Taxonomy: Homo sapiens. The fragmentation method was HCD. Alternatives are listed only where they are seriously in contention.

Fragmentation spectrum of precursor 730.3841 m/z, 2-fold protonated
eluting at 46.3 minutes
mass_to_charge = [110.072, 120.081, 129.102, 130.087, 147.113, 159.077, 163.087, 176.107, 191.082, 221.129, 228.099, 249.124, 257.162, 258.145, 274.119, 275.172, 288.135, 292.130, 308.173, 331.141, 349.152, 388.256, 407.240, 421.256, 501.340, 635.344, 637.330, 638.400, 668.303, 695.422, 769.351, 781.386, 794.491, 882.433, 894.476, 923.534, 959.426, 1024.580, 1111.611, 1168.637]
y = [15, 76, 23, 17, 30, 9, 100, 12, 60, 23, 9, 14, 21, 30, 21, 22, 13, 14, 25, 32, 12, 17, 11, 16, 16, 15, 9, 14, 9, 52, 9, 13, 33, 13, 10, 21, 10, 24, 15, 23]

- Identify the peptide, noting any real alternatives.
  (carb)-FTGSTEVGHLIQK (confidence 0.99)

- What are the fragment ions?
  110.072,imm H
120.081,imm F
129.102,y1-18
130.087,y1-17
147.113,y1
159.077,internal TG
163.087,a1
191.082,b1
257.162,y2-18
258.145,y2-17
274.119,b2-18
275.172,y2
292.130,b2
308.173,internal GHL
331.141,b3-18
349.152,b3
388.256,y3
407.240,internal VGHL
421.256,internal GHLI
501.340,y4
635.344,y12^2
638.400,y5
695.422,y6
794.491,y7
923.534,y8
959.426,b9
1024.580,y9
1111.611,y10
1168.637,y11

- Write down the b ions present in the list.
  b1, b2, b3 and b9.